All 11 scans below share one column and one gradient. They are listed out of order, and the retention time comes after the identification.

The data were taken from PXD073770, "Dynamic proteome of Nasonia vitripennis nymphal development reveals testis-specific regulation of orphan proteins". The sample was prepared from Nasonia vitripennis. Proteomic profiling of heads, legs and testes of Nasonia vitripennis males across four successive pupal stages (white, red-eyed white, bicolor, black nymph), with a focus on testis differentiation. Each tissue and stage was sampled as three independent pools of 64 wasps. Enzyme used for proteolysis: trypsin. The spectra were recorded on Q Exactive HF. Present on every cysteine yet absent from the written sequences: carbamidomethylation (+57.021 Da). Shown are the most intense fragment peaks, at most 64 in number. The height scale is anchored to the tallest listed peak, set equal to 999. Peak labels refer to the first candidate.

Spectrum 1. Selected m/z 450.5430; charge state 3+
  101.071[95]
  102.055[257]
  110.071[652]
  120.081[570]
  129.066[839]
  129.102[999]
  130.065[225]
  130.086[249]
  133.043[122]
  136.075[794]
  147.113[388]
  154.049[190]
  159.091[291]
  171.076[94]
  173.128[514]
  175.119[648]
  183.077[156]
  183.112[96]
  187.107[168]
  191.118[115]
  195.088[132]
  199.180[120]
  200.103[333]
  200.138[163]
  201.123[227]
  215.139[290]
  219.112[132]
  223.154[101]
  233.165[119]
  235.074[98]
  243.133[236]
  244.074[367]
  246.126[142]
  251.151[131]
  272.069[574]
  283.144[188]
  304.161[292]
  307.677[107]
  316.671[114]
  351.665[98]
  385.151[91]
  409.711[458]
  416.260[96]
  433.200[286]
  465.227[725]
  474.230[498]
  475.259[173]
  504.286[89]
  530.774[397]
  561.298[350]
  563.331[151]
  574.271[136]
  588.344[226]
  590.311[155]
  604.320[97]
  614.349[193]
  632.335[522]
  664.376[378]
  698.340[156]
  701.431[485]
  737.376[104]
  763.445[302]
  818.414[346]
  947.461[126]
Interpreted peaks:
102.055  a1
133.043  imm(C(cam))
159.091  imm(W)
175.119  y1
272.069  b2-H2O
304.161  y2
316.671  y5++
385.151  b3-H2O
409.711  y6++
433.200  y3
465.227  y7-H2O++
474.230  y7++
530.774  y8++
561.298  y4
632.335  y5
818.414  y6
947.461  y7
Proposed sequence: ECIEWAKEER
Estimated probability: 99%
Not ruled out: -
Eluted at 30.9 min

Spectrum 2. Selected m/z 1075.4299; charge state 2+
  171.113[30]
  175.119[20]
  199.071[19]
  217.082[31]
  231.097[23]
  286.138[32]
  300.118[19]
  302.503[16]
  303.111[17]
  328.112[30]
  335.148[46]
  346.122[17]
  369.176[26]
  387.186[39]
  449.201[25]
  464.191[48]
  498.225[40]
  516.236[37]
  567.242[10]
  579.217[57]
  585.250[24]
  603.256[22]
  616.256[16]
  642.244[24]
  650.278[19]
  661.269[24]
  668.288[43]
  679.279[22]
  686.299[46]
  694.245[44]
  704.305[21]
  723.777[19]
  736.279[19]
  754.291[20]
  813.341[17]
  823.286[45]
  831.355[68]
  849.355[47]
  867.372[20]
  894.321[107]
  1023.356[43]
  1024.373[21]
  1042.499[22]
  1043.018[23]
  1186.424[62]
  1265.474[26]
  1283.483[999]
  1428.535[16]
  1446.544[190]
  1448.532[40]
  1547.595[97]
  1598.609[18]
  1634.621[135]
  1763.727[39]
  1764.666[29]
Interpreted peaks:
171.113  b2
175.119  y1
199.071  int. DT-H2O
217.082  int. DT
231.097  int. TE
286.138  b3
328.112  int. DTE-H2O
335.148  y2
346.122  int. DTE
369.176  b4-H2O
387.186  b4
449.201  int. STYP
464.191  y3
498.225  b5-H2O
579.217  y4
585.250  b6-H2O
603.256  b6
642.244  y10++
686.299  b7-H2O
694.245  y5
704.305  b7
723.777  y11++
823.286  y6
849.355  b8-H2O
867.372  b8
894.321  y7
1023.356  y8
1186.424  y9
1265.474  y10-H2O
1283.483  y10
1428.535  y11-H2O
1446.544  y11
1547.595  y12
1634.621  y13
Proposed sequence: GLDTESTYPYEAEDDECR
Estimated probability: 99%
Not ruled out: -
Eluted at 49.7 min

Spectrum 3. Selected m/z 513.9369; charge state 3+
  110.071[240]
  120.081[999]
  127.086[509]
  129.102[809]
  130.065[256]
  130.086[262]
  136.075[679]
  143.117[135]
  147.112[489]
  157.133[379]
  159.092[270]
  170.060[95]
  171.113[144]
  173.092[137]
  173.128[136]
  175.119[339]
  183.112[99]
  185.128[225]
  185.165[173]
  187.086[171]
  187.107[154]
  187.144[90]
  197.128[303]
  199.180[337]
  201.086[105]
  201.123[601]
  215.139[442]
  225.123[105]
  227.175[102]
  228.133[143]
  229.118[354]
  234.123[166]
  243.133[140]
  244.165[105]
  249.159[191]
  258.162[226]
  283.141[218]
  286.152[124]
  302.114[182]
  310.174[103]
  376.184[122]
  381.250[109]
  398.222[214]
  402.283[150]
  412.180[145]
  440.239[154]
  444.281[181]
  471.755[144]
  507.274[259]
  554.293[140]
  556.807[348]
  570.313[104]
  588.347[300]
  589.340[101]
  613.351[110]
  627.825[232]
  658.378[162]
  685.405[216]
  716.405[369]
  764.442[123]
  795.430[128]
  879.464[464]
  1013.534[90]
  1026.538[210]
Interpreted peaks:
120.081  imm(F)
136.075  imm(Y)
159.092  imm(W)
175.119  y1
258.162  a2
286.152  b2
376.184  int. DLF
402.283  y3
440.239  y7++
570.313  y9++
588.347  y5
627.825  y10++
716.405  y6
879.464  y7
1026.538  y8
Proposed sequence: VWDLFYQADKVR
Estimated probability: 98%
Not ruled out: -
Eluted at 70.7 min

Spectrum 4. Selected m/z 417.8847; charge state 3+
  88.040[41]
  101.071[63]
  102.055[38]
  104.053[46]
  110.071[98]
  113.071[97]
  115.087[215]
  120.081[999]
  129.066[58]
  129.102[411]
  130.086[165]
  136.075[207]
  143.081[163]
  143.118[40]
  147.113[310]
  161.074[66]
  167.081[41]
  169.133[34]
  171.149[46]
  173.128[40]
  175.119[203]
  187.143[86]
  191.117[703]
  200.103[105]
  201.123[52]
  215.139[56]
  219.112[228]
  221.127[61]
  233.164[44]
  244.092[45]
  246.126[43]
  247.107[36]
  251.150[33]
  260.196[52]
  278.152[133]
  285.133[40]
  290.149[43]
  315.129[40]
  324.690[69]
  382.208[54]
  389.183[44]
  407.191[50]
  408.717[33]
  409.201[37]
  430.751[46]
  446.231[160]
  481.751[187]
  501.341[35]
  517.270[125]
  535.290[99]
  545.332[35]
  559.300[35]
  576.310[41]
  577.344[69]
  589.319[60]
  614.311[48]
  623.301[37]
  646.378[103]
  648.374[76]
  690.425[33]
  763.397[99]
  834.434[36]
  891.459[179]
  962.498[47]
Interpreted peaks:
88.040  imm(D)
101.071  int. AG-CO
102.055  imm(E)
104.053  imm(M)
115.087  int. AA-CO
120.081  imm(F)
129.066  int. AG
129.102  y1-H2O
130.086  y1-NH3
143.081  int. AA
147.113  y1
191.117  a2
200.103  int. AAG
219.112  b2
244.092  int. GAD
278.152  y2
290.149  b3
315.129  int. AGAD
324.690  y5++
382.208  y6++
389.183  y3-H2O
407.191  y3
408.717  y7-H2O++
446.231  y8++
481.751  y9++
517.270  y10++
535.290  y4
648.374  y5
763.397  y6
834.434  y7
891.459  y8
962.498  y9
Proposed sequence: AFAAGADIKEMK
Estimated probability: 99%
Not ruled out: -
Eluted at 34.8 min

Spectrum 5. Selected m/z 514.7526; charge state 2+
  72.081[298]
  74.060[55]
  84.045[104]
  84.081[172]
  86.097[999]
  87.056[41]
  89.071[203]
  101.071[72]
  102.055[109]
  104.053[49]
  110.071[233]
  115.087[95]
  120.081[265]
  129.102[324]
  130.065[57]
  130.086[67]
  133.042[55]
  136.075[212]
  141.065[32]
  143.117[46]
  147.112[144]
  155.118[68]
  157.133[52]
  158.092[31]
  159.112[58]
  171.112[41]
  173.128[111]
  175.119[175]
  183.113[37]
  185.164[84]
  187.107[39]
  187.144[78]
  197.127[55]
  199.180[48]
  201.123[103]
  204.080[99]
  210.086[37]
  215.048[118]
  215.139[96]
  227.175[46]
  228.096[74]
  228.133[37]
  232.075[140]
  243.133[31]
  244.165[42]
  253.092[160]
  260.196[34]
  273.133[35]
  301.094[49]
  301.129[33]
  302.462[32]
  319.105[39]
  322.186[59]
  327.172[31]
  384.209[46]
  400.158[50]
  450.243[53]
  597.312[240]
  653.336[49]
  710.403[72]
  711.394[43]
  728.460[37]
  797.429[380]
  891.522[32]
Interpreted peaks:
84.045  imm(Q-NH3)
86.097  imm(L/I)
101.071  imm(Q)
120.081  imm(F)
133.042  imm(C(cam))
158.092  y1-NH3
175.119  y1
204.080  a2
232.075  b2
301.094  b3-H2O
319.105  b3
322.186  y2
450.243  y3
597.312  y4
710.403  y5
797.429  y6
Proposed sequence: ACSIFQFR
Estimated probability: 99%
Not ruled out: -
Eluted at 61.5 min

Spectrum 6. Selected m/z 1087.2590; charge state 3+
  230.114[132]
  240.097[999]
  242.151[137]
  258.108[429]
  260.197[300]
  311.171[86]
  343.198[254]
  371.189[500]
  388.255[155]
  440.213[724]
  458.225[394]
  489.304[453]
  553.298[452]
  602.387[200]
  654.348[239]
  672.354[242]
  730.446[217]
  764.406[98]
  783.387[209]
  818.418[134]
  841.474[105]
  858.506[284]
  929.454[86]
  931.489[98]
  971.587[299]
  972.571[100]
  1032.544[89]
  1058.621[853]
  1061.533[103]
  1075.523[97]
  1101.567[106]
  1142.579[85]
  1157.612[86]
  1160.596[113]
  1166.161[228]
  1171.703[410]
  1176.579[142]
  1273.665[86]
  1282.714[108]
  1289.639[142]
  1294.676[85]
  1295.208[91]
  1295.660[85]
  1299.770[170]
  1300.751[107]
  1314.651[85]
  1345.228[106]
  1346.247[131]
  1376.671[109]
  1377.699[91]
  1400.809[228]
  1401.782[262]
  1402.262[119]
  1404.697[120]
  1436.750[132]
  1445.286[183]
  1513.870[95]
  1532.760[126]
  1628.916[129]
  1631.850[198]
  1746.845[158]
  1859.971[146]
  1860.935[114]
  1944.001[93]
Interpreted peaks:
230.114  a2
240.097  b2-H2O
242.151  int. QI
258.108  b2
260.197  y2
343.198  a3
371.189  b3
388.255  y3
440.213  b4-H2O
458.225  b4
489.304  y4
553.298  b5-H2O
602.387  y5
654.348  b6-H2O
672.354  b6
730.446  y6
783.387  b7-H2O
841.474  y7-NH3
858.506  y7
929.454  b8
971.587  y8
1058.621  y9
1101.567  b19++
1166.161  y20++
1171.703  y10
1299.770  y11
1345.228  y23++
1377.699  b24-NH3++
1400.809  y12
1401.782  y24++
1404.697  b12
1436.750  b25++
1445.286  y25++
1513.870  y13
1532.760  b13
1628.916  y14
1631.850  b14
1746.845  b15
1859.971  b16
Proposed sequence: [Acetyl]-SQISLTEQPHLQQVDLTQLSLQQLTQLK
Estimated probability: 99%
Not ruled out: -
Eluted at 86.5 min

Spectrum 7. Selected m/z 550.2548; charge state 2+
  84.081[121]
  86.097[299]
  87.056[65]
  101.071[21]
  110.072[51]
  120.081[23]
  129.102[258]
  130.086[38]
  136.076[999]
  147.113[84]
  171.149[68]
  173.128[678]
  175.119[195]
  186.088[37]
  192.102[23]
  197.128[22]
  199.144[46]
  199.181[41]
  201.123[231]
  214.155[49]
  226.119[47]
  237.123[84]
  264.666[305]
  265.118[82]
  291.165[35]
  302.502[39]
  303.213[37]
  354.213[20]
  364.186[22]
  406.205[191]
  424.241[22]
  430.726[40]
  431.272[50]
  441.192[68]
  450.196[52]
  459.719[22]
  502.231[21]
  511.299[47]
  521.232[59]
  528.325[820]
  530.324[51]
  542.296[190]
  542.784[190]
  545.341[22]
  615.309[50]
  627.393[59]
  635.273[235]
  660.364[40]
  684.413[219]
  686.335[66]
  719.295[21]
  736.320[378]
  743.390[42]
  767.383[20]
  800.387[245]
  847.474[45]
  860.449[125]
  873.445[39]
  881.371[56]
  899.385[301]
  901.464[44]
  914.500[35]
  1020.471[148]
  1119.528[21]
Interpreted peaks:
86.097  imm(L/I)
87.056  imm(N)
136.076  imm(Y)
173.128  a2
175.119  y1
201.123  b2
237.123  int. YT-CO
265.118  int. YT
364.186  b3
406.205  y4
441.192  y8-H2O++
450.196  y8++
521.232  y5
635.273  y6
719.295  y7-NH3
736.320  y7
881.371  y8-H2O
899.385  y8
Proposed sequence: SLYTNDGSSR
Estimated probability: 99%
Not ruled out: -
Likely also present: LTRDEANYGVPQKR/3 at m/z 549.63, with y2 303.213, y3 431.272, y4 528.325, b5 615.309, y5 627.393, y6 684.413, b7 800.387, y7 847.474, b9 1020.471
Eluted at 19.0 min

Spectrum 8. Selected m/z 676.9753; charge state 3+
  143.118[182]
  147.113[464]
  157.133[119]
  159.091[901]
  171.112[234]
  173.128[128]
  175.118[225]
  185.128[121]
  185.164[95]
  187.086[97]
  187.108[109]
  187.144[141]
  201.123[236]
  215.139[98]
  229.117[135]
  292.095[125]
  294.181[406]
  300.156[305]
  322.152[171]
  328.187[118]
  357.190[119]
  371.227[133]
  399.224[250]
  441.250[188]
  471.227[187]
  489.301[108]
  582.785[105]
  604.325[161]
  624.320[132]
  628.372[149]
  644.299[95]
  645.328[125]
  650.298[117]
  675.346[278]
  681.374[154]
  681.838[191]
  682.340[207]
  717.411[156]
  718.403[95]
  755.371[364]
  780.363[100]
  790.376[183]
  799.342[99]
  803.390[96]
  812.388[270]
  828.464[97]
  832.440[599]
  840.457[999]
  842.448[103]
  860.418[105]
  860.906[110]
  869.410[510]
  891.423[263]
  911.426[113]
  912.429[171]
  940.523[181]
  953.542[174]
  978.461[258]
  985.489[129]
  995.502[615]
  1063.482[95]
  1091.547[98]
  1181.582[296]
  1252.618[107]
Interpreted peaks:
147.113  y1
292.095  b3
294.181  y2
441.250  y3
624.320  y10++
675.346  y5
681.838  y11++
682.340  y11++ 13C
755.371  y12++
790.376  y6
803.390  y13-H2O++
812.388  y13++
860.418  y14-H2O++
860.906  y14-NH3++
869.410  y14++
891.423  y7
978.461  y8
1091.547  y9
Proposed sequence: SGM[Oxidation]NNFDRLSTDSFFFK
Estimated probability: 99%
Not ruled out: -
Likely also present: VAWYDIDTLQK/2 at m/z 676.35, with b2 171.112, b3 357.190, y4 489.301, y5 604.325, y6 717.411, y7 832.440, y8 995.502, y9 1181.582, y10 1252.618
Eluted at 73.4 min

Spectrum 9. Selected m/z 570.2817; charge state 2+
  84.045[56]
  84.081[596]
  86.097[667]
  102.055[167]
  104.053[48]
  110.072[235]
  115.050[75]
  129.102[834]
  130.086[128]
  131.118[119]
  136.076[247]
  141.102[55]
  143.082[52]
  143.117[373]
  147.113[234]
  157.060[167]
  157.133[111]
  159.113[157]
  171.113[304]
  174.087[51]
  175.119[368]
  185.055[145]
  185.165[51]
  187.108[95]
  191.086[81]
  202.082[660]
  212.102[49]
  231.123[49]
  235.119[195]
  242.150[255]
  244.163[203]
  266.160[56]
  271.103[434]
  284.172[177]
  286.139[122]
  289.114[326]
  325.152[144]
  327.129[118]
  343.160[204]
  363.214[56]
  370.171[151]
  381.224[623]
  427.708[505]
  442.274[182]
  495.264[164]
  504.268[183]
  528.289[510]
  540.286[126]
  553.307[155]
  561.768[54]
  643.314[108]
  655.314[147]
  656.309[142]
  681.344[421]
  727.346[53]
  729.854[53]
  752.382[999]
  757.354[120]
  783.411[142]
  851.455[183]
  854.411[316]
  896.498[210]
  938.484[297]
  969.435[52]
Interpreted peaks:
84.081  imm(K-NH3)
110.072  imm(H)
129.102  y1-H2O
130.086  y1-NH3
147.113  y1
174.087  a2
185.055  b2-NH3
202.082  b2
266.160  y2-H2O
271.103  b3-H2O
284.172  y2
289.114  b3
363.214  y3-H2O
370.171  b4-H2O
381.224  y3
495.264  y4
561.768  precursor-NH3++
681.344  y5
752.382  y6
851.455  y7
938.484  y8
Proposed sequence: SNSVAWNPHK
Estimated probability: 99%
Not ruled out: -
Eluted at 20.6 min

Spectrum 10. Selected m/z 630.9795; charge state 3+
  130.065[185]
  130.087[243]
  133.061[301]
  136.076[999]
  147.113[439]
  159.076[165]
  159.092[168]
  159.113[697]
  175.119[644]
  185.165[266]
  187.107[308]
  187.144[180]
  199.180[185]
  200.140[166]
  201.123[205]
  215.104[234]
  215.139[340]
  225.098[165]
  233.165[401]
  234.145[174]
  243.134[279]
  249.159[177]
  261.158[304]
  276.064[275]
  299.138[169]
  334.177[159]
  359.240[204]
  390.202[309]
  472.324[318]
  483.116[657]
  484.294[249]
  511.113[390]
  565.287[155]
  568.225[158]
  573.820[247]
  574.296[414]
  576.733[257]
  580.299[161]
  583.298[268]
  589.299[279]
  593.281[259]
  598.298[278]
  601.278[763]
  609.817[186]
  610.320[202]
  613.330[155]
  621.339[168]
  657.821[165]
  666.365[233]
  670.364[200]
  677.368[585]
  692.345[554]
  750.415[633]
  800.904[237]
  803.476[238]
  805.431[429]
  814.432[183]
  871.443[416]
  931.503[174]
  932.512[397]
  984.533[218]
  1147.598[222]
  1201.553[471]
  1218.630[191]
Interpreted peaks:
130.087  y1-NH3
136.076  imm(Y)
147.113  y1
187.107  y2-NH3
276.064  b2
334.177  int. YIG
565.287  y11-H2O++
574.296  y11++
580.299  y6
609.817  y12++
610.320  y12++ 13C
666.365  y13++
677.368  y7
814.432  y8
871.443  y9
984.533  y10
1147.598  y11
1218.630  y12
Proposed sequence: DCQGVIAYIGHPSFAAGK
Estimated probability: 99%
Not ruled out: -
Eluted at 67.2 min

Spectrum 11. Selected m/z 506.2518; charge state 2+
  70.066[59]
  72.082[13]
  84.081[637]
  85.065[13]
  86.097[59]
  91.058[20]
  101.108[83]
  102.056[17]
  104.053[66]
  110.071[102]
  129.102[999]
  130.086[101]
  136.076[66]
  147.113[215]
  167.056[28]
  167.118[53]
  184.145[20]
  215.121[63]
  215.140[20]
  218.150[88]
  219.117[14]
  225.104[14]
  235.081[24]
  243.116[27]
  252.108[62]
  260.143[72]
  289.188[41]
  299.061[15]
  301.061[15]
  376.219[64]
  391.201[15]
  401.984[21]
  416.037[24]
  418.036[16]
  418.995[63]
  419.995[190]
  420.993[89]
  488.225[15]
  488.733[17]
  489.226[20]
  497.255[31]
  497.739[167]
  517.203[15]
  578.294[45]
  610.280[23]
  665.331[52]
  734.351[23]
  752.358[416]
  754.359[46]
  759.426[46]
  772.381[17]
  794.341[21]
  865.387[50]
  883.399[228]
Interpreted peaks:
84.081  imm(K-NH3)
101.108  a1
104.053  imm(M)
129.102  y1-H2O
130.086  y1-NH3
147.113  y1
218.150  y2
243.116  b2-NH3
260.143  b2
289.188  y3
376.219  y4
488.225  b5-NH3
497.739  precursor-NH3++
578.294  y6
665.331  y7
734.351  y8-H2O
752.358  y8
794.341  b8
865.387  b9
883.399  y9
Proposed sequence: KMSSAMSAAK
Estimated probability: 99%
Not ruled out: -
Eluted at 10.5 min